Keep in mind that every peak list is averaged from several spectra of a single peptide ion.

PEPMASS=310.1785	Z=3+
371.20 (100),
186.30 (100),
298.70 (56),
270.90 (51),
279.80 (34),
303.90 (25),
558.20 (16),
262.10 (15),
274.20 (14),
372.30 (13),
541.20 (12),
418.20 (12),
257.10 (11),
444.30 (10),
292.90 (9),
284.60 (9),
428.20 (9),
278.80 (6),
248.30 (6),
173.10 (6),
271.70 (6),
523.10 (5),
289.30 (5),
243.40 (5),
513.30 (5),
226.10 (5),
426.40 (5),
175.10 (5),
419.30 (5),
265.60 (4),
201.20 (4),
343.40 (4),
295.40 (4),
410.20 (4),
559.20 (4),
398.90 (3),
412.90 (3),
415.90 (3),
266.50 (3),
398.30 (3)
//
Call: DKLSNPVR
How sure: 99%
Also possible: none
Modified residues: none | Formula: C39H69N13O13 | Monoisotopic mass: 927.5138 Da | Protein: Phosphoglycerate kinase (pgk, P0A799) | Location: 83-90
Peak assignments: y1 = 175.10, y2 = 274.20, y3 = 371.20, y3^2+ = 186.30, y6^2+ = 343.40, b4 = 444.30, b5 = 558.20, b5^2+ = 279.80, y2-NH3 = 257.10, b2-H2O = 226.10, b5-H2O^2+ = 270.90, y3 13C = 372.30, b5 13C = 559.20

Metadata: Biological source: Escherichia coli. Fragmentation method: CID. Fragment tolerance: 0.5 m/z.